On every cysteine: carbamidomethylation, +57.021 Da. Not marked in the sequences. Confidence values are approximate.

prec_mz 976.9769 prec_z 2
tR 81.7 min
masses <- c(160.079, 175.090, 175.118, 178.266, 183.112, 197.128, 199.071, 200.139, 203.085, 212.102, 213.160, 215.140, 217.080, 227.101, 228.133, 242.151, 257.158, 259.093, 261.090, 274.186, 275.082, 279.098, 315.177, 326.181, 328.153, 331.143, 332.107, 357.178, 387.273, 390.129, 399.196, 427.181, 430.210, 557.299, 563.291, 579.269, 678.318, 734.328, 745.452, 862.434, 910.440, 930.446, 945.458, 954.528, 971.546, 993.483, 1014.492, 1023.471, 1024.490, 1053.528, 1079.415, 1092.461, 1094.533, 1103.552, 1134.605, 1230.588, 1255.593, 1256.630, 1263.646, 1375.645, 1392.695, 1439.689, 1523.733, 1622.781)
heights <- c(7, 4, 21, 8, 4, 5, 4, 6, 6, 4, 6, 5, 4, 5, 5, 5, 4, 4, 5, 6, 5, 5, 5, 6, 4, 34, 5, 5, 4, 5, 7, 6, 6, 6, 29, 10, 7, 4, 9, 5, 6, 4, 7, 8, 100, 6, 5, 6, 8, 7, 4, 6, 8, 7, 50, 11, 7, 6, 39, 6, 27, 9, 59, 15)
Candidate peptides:
- MAQVMEEYPETSAVLVR, near certain, 99%
Modifications: none | Elemental formula: C84H137N21O28S2 | Theoretical neutral mass: 1951.9383 Da | Bonds covered: 11 of 16 | From protein: Probable methylthioribulose-1-phosphate dehydratase (g.14519, A0A1B6EYI9) | Residues: 162-178
Explained peaks:
  175.090 a2+
  175.118 y1+
  200.139 internal QV-CO
  203.085 b2+
  213.160 internal VL
  227.101 internal PE
  228.133 internal QV
  257.158 y2-NH3+
  259.093 internal EE
  261.090 internal ME
  274.186 y2+
  331.143 b3+
  387.273 y3+
  390.129 internal MEE
  430.210 b4+
  745.452 y7+
  954.528 y9-NH3+
  971.546 y9+
  1134.605 y10+
  1263.646 y11+
  1392.695 y12+
  1523.733 y13+
  1622.781 y14+

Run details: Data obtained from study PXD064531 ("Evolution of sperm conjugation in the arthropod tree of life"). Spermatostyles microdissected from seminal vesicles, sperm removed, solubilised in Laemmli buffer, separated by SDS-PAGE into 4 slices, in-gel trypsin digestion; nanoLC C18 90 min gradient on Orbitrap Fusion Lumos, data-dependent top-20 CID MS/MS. Sample details: organism: Cuerna striata; material: spermatostyles (pooled from several males); extract: SDS-PAGE gel slice, in-gel tryptic digest; fraction: gel slice 3. The proteins underwent trypsin digestion. Mass spectrometer: Orbitrap Fusion Lumos.